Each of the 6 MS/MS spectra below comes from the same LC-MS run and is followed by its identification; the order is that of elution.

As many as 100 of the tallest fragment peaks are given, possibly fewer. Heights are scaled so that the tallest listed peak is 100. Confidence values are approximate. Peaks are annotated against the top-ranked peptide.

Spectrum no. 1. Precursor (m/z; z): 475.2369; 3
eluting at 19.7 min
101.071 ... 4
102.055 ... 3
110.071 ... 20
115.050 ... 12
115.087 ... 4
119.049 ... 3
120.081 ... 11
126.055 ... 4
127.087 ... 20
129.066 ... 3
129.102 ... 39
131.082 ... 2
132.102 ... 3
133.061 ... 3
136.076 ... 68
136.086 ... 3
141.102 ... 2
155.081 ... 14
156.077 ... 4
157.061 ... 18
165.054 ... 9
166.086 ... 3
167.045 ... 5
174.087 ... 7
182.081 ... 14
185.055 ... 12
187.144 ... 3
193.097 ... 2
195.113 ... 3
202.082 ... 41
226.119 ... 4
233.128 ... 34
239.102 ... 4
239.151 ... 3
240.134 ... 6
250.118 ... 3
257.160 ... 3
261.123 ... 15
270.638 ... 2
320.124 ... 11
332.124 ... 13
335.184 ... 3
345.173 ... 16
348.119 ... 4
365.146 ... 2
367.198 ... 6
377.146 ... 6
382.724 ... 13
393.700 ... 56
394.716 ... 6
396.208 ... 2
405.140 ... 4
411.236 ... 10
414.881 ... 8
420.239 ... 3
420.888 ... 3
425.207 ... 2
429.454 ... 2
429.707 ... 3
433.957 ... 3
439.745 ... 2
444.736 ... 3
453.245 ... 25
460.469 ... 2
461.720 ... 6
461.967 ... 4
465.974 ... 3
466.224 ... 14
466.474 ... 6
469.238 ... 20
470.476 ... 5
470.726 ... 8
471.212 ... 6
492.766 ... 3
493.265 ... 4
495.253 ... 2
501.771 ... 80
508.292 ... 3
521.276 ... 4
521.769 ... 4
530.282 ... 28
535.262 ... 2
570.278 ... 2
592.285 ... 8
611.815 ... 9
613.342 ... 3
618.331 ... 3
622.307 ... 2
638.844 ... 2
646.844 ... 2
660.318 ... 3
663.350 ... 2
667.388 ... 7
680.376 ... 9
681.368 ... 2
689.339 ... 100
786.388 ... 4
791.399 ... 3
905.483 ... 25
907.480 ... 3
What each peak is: y1 182.081; y2 239.102; y3 367.198; y4 495.253; y6 680.376; y8 905.483; y8²⁺ 453.245; y9²⁺ 501.771; y10²⁺ 530.282; y11²⁺ 611.815; b2 202.082; b3 365.146; y6-NH3 663.350; y7-NH3 791.399; y7-NH3²⁺ 396.208; y8-NH3²⁺ 444.736; y10-NH3²⁺ 521.769; y12-NH3²⁺ 660.318; b2-NH3 185.055; b3-NH3 348.119; b4-NH3 405.140; a2 174.087; p-H2O³⁺ 469.238; int PQGK 411.236; int PQGKQK 667.388; immonium Q 101.071; immonium Y 136.076
Interpretation: SNYGPPQGKQKGY
How sure: 99%
Mods: none | Chemical formula: C63H94N18O20 | Theoretical neutral mass: 1422.6892 Da | Precursor error: -0.2 ppm | Source protein: Interleukin enhancer-binding factor 3 (ILF3, Q12906) | Residues: 765-777 | Residues whose order the peaks leave open: S1-N2, P6-Q7, G8-K9

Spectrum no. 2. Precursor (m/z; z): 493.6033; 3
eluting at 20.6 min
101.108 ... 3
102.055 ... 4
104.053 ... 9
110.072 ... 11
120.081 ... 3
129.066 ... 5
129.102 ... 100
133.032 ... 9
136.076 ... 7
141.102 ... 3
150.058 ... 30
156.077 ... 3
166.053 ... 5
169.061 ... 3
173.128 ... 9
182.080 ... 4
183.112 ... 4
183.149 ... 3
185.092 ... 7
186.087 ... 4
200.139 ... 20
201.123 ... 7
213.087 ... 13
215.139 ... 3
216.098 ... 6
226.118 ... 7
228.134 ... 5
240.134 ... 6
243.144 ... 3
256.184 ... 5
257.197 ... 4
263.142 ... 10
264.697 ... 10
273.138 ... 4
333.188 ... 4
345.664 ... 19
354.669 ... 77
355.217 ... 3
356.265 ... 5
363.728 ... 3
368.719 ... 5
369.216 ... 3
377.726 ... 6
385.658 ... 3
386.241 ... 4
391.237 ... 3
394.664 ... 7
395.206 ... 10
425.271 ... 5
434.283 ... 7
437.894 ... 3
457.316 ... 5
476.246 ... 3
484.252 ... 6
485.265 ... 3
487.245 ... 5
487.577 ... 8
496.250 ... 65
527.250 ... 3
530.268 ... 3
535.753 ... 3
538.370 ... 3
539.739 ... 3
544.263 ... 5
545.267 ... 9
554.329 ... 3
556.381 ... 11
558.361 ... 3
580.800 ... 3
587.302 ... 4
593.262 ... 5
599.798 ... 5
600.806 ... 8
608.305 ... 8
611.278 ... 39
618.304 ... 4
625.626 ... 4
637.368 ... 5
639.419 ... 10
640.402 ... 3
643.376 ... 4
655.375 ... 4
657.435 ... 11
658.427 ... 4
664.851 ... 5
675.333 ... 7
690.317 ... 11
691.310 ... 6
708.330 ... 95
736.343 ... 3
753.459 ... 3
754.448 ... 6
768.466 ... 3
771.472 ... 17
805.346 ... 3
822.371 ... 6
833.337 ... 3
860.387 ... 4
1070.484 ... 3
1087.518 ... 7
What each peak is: y1 182.080; y3 395.206; y4 496.250; y5 611.278; y6 708.330; y6²⁺ 354.669; y7 822.371; b2 257.197; b2²⁺ 129.102; b3 356.265; b4 457.316; b5 556.381; b6 657.435; b7 771.472; b7²⁺ 386.241; y5-H2O 593.262; y6-H2O 690.317; y6-NH3 691.310; y6-H2O²⁺ 345.664; y7-NH3 805.346; b5-H2O 538.370; b6-H2O 639.419; b6-NH3 640.402; b7-H2O 753.459; b7-NH3 754.448; b7-NH3²⁺ 377.726; a1 101.108; int VT-CO 173.128; int VT-H2O 183.112; int PD-CO 185.092; int VT 201.123; int PD 213.087; int TN 216.098; immonium Y 136.076
Interpretation: KKVTVTNPDTGRY
How sure: 99%
Mods: none | Chemical formula: C64H107N19O21 | Theoretical neutral mass: 1477.7889 Da | Precursor error: -0.6 ppm | Source protein: Contactin-1 (CNTN1, Q12860) | Residues: 755-767 | Residues whose order the peaks leave open: G11-R12

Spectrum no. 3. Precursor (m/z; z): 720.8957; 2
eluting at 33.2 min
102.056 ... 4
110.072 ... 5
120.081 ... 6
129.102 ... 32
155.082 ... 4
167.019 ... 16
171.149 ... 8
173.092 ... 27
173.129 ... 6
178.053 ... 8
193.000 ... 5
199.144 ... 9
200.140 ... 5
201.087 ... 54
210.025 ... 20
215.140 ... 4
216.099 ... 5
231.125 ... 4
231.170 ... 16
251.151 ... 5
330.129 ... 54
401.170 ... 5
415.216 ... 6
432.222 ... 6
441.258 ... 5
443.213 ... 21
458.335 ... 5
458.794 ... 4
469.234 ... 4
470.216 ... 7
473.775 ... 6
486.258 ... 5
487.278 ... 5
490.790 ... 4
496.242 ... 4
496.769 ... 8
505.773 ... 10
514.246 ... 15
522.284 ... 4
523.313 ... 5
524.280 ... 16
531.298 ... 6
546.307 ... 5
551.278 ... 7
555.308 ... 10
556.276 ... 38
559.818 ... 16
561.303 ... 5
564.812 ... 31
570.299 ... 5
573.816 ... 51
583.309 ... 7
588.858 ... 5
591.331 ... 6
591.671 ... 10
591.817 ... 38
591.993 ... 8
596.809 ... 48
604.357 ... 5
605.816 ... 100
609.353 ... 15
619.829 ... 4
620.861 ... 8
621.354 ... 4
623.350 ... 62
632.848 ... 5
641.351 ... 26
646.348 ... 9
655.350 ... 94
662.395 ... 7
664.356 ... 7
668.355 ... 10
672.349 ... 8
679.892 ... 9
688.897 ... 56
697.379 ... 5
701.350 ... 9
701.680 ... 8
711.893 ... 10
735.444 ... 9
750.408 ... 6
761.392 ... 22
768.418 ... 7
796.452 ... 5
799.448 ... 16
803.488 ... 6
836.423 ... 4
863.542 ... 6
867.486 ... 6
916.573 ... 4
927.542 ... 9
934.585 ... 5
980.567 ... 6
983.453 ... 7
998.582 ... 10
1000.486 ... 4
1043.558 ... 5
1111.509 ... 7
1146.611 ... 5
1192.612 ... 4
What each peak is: y2 231.170; y4 458.335; y6 662.395; y7 799.448; y8 927.542; y9 998.582; y11²⁺ 620.861; b2 201.087; b3 330.129; b4 443.213; b5 514.246; b8 836.423; b9 983.453; b10²⁺ 556.276; b11²⁺ 605.816; b12²⁺ 655.350; y8-CH4SO 863.542; y9-CH4SO 934.585; y11-CH4SO²⁺ 588.858; b5-H2O 496.242; b7-H2O 761.392; b11-H2O 1192.612; b11-H2O²⁺ 596.809; b12-H2O²⁺ 646.348; a2 173.092; a4 415.216; a5 486.258; p-CH4SO²⁺ 688.897; p-H2O²⁺ 711.893; int VV-CO 171.149; int VV 199.144; int AK 200.140; int KHGM(ox) 470.216; immonium E 102.056; immonium H 110.072
Interpretation: AEELAKHGM(ox)KVVL
How sure: 99%
Mods: oxidation on M9 | Chemical formula: C63H109N17O19S | Theoretical neutral mass: 1439.7806 Da | Precursor error: -2.6 ppm | Source protein: Very-long-chain 3-oxoacyl-CoA reductase (HSD17B12, Q53GQ0) | Residues: 67-79 | Residues whose order the peaks leave open: A1-E2

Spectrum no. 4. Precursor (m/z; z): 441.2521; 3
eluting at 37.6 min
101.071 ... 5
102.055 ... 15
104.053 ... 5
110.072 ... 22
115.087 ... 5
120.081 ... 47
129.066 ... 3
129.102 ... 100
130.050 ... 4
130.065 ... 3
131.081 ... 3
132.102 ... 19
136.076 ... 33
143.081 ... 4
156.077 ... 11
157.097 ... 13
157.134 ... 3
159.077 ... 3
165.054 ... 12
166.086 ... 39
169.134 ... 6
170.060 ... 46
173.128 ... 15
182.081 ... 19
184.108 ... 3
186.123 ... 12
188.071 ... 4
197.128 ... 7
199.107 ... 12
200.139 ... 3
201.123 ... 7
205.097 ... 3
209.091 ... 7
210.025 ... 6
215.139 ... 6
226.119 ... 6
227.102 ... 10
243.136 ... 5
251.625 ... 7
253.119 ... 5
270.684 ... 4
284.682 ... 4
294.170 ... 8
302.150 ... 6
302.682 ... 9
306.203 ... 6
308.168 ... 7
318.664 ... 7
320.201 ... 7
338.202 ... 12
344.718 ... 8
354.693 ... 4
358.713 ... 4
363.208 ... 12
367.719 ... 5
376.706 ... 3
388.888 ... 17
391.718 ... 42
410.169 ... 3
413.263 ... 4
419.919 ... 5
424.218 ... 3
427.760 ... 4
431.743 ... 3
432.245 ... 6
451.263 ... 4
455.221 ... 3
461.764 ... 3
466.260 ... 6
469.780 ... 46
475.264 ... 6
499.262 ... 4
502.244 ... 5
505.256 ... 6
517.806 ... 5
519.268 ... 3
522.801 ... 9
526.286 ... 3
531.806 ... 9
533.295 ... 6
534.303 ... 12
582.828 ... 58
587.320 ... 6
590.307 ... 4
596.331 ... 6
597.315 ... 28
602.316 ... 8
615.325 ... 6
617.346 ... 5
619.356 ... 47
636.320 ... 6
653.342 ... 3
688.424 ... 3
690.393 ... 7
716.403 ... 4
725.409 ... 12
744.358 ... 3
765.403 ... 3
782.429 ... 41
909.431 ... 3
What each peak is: y1 182.081; y2 253.119; y5 619.356; y6 690.393; b4 519.268; b4-NH3 502.244; b4-NH3²⁺ 251.625; b5-NH3 615.325; b5-NH3²⁺ 308.168; b7-H2O 782.429; b7-H2O²⁺ 391.718; p-CH4SO³⁺ 419.919; immonium M 104.053; immonium Y 136.076
Interpretation: KRSM(ox)LAPRLAY
How sure: 99%
Mods: oxidation on M4 | Chemical formula: C58H100N18O15S | Theoretical neutral mass: 1320.7336 Da | Precursor error: +0.6 ppm | Source protein: Neurofilament medium polypeptide (NEFM, P07197) | Residues: 53-63 | Residues whose order the peaks leave open: K1-M4, P7-L9

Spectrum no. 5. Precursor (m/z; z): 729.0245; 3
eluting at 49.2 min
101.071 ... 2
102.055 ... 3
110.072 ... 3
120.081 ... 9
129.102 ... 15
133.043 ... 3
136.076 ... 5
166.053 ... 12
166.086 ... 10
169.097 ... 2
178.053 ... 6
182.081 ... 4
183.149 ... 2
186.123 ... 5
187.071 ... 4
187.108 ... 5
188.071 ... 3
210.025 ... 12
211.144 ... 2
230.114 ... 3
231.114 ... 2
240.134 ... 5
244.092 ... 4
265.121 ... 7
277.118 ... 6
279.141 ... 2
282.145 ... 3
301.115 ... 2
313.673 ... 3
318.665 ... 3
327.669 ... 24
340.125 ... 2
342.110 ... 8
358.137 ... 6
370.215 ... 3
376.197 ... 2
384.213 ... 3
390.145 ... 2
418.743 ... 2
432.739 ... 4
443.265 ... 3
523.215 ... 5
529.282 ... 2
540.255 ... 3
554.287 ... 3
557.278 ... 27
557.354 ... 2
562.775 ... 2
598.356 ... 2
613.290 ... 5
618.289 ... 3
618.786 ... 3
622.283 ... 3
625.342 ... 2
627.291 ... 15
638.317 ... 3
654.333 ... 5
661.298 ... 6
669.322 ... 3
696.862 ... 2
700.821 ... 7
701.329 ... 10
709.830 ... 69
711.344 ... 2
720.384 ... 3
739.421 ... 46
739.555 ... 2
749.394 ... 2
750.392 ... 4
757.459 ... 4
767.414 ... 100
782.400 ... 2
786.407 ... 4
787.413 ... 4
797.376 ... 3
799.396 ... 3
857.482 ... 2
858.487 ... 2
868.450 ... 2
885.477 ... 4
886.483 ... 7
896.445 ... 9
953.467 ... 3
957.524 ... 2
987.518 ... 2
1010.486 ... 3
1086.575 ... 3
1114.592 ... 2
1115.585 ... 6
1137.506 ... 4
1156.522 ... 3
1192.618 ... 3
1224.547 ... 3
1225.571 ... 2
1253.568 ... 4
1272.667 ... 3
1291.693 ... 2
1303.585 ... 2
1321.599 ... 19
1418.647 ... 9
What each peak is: y1 166.086; y6 523.215; y7 622.283; y12 1137.506; y13 1224.547; y14 1321.599; y14²⁺ 661.298; y15 1418.647; y15²⁺ 709.830; b6 557.278; b6²⁺ 279.141; b7 654.333; b7²⁺ 327.669; b8 767.414; b8²⁺ 384.213; b9²⁺ 432.739; b13 1192.618; b16²⁺ 782.400; b22²⁺ 1010.486; y2-H2O 277.118; y14-H2O 1303.585; y15-H2O²⁺ 700.821; y15-NH3²⁺ 701.329; b6-NH3 540.255; b7-H2O²⁺ 318.665; b8-H2O 749.394; b8-NH3 750.392; a1 101.071; a6 529.282; a8 739.421; int AP 169.097; int PL-CO 183.149; int GE 187.071; int PL 211.144; int DQ 244.092; int PPS 282.145; int GGGE 301.115; immonium E 102.055; immonium F 120.081
Interpretation: QRGSGAPLPPSGSKDQVGGGGEF
How sure: 90%
Mods: none | Chemical formula: C92H145N29O33 | Theoretical neutral mass: 2184.0560 Da | Precursor error: -2.0 ppm | Source protein: Vesicular inhibitory amino acid transporter (SLC32A1, Q9H598) | Residues: 86-108 | Residues whose order the peaks leave open: Q1-A6, G12-S13, K14-Q16, G18-E22

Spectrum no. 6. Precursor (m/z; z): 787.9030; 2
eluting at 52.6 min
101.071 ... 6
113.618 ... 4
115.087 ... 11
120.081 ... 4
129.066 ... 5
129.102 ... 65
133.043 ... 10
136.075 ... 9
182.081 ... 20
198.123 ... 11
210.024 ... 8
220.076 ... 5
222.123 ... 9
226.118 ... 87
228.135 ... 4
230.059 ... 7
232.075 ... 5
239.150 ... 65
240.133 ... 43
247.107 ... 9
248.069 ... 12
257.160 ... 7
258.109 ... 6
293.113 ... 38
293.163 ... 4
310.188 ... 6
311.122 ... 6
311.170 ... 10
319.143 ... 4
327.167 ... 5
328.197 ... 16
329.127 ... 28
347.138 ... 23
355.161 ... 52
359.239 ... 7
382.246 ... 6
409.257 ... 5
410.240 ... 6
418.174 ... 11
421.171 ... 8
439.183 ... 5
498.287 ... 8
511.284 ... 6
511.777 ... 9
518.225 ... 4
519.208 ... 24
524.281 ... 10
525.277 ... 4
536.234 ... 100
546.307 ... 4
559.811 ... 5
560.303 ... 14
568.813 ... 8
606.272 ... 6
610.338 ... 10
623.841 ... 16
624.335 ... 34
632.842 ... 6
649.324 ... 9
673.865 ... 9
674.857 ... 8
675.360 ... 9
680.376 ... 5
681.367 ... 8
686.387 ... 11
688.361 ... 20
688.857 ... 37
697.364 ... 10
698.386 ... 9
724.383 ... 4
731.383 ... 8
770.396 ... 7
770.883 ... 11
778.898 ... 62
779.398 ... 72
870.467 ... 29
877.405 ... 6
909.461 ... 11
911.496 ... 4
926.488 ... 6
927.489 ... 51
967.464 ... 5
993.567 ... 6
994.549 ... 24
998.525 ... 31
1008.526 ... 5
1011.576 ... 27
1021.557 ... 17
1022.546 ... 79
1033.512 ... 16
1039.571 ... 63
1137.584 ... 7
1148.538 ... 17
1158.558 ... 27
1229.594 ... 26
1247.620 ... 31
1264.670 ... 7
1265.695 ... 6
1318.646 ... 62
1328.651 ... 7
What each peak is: y1 182.081; y2 311.122; y3 439.183; y4 536.234; y5 649.324; y7 877.405; y8 1033.512; y9 1148.538; y10 1247.620; y11 1318.646; b2 257.160; b3 328.197; b6 698.386; b8 926.488; b9 1039.571; b10²⁺ 568.813; b11 1264.670; b11²⁺ 632.842; b12²⁺ 697.364; y2-H2O 293.113; y3-H2O 421.171; y4-H2O 518.225; y4-NH3 519.208; y10-H2O 1229.594; b2-H2O 239.150; b2-NH3 240.133; b3-H2O 310.188; b3-NH3 311.170; b4-H2O 409.257; b4-NH3 410.240; b5-H2O 524.281; b6-H2O 680.376; b6-NH3 681.367; b8-NH3 909.461; b9-H2O 1021.557; b9-NH3 1022.546; b9-H2O²⁺ 511.284; b9-NH3²⁺ 511.777; b10-H2O²⁺ 559.811; b10-NH3²⁺ 560.303; b11-H2O²⁺ 623.841; b11-NH3²⁺ 624.335; b12-H2O²⁺ 688.361; b12-NH3²⁺ 688.857; a1 101.071; a9 1011.576; p-H2O²⁺ 778.898; p-NH3²⁺ 779.398; int PQ-CO 198.123; int PQ 226.118; int QE 258.109; int PQE 355.161; int RPML 498.287; immonium Y 136.075
Interpretation: QKAVDRPMLPQEY
How sure: 99%
Mods: none | Chemical formula: C69H111N19O21S | Theoretical neutral mass: 1573.7923 Da | Precursor error: -0.5 ppm | Source protein: Arf-GAP with dual PH domain-containing protein 1 (ADAP1, O75689) | Residues: 352-364 | Residues whose order the peaks leave open: Q1-K2, P7-M8

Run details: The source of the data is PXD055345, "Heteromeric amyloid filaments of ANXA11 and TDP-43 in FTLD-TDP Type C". Source species: Homo sapiens. Cleaved with chymotrypsin. Mass spectrometer: Q Exactive Plus. Fragmentation method: HCD.